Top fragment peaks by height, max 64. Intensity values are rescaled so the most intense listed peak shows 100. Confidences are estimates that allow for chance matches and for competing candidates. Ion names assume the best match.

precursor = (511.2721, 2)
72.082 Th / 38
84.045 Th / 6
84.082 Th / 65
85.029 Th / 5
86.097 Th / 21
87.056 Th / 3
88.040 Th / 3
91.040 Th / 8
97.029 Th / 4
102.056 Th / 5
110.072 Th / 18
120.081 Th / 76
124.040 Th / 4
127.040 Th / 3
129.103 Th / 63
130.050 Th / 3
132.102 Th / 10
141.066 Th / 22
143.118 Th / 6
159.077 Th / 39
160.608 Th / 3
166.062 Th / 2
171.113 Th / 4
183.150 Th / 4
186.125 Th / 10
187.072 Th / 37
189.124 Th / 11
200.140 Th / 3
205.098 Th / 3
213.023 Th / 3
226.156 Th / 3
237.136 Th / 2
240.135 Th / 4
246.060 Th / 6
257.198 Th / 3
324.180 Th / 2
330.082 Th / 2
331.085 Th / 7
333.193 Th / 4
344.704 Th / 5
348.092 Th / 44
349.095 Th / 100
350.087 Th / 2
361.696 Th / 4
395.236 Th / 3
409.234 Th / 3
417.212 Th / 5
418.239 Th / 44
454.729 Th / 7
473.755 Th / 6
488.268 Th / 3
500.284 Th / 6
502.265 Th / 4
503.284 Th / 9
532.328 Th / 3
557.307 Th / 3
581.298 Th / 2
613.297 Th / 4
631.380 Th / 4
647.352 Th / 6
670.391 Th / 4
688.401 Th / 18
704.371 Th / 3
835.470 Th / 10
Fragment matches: [(84.045, "Imm-E-H2O"), (84.082, "Imm-K-NH3"), (86.097, "Imm-L/I"), (88.040, "Imm-D"), (102.056, "Imm-E"), (120.081, "Imm-F"), (132.102, "y1"), (159.077, "a2"), (171.113, "y2-H2O"), (187.072, "b2"), (189.124, "y2"), (324.180, "b6^2+"), (333.193, "FGK internal"), (344.704, "y7^2+"), (409.234, "y8-H2O^2+"), (417.212, "b8^2+"), (418.239, "y8^2+"), (473.755, "y9-H2O^2+"), (502.265, "parent-H2O^2+"), (503.284, "y5"), (631.380, "y6"), (647.352, "b6"), (670.391, "y7-H2O"), (688.401, "y7"), (835.470, "y8")]
Top candidate: GEFGKKADGL
Estimated probability: 99%
Share of listed intensity explained: 49% | Backbone bonds with an ion: 7 of 9 | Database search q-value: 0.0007 | Protein: ER membrane protein complex subunit 1 (EMC1, Q8N766) | Species: Homo sapiens | Neutral mass: 1020.530 Da

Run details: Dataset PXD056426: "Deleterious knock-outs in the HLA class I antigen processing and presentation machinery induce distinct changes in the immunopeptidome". Organism(s): Homo sapiens. Keep in mind that nobody digested this sample with a protease before measuring it. Spectra were recorded on Q Exactive HF using HCD fragmentation.